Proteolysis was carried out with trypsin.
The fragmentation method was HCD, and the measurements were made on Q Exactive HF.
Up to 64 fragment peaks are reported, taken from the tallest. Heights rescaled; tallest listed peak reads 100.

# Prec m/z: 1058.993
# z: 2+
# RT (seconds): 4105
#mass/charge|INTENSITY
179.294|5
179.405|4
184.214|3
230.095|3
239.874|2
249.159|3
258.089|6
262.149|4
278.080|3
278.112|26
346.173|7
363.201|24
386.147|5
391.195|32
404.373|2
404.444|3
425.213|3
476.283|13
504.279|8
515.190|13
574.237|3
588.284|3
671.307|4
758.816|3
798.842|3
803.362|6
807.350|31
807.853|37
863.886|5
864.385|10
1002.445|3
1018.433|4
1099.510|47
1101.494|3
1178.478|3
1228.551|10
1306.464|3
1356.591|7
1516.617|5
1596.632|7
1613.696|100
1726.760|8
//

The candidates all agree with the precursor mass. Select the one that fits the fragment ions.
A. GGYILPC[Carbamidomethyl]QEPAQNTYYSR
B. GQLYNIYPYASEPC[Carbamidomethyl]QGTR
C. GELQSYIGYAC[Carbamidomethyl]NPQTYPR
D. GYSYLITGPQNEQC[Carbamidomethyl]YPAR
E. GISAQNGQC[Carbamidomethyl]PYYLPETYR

A

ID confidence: confident
Fragment annotation: {"230.095": "int. PC[Carbamidomethyl]-28", "258.089": "int. PC[Carbamidomethyl]", "262.149": "y2", "278.112": "b3", "363.201": "a4", "386.147": "int. PC[Carbamidomethyl]Q", "391.195": "b4", "425.213": "y3", "476.283": "a5", "504.279": "b5", "515.190": "int. PC[Carbamidomethyl]QE", "671.307": "y5-18", "758.816": "y12^2", "798.842": "y13-17^2", "803.362": "y6", "807.350": "y13^2", "807.853": "y13^2 iso1", "863.886": "y14^2", "864.385": "y14^2 iso1", "1099.510": "y9", "1228.551": "y10", "1613.696": "y13", "1726.760": "y14"}